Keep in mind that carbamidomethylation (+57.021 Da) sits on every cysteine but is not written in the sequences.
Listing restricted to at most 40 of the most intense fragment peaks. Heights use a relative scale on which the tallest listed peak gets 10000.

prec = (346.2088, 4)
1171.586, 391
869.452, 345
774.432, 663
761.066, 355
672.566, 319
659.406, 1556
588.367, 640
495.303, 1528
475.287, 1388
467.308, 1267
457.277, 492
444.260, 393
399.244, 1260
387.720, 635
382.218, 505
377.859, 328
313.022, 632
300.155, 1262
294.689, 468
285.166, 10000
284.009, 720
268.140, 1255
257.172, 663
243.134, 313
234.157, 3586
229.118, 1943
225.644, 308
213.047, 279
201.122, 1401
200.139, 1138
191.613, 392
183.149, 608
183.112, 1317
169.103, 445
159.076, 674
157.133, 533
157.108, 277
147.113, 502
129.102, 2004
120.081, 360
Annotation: {"285.166": "b(2)", "129.102": "y(1)-H2O", "229.118": "internal LD", "659.406": "y(6)", "495.303": "b(4)", "201.122": "internal LD-CO", "475.287": "y(4)", "467.308": "a(4)", "300.155": "internal LDA", "268.140": "b(2)-NH3", "200.139": "internal AK", "774.432": "y(7)", "257.172": "a(2)", "588.367": "y(5)", "387.720": "y(7)^2", "382.218": "b(3)", "147.113": "y(1)", "457.277": "y(4)-H2O", "294.689": "y(5)^2", "444.260": "y(8)^2", "191.613": "b(3)^2", "243.134": "internal IE"}
Possible peptides:
  RQPILDAIEAKK, probability 99%
Modified residues: none; Mass error: -2.0 ppm

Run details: Taxonomy: Homo sapiens. Proteins were proteolysed with trypsin. Note that fragmentation was by HCD.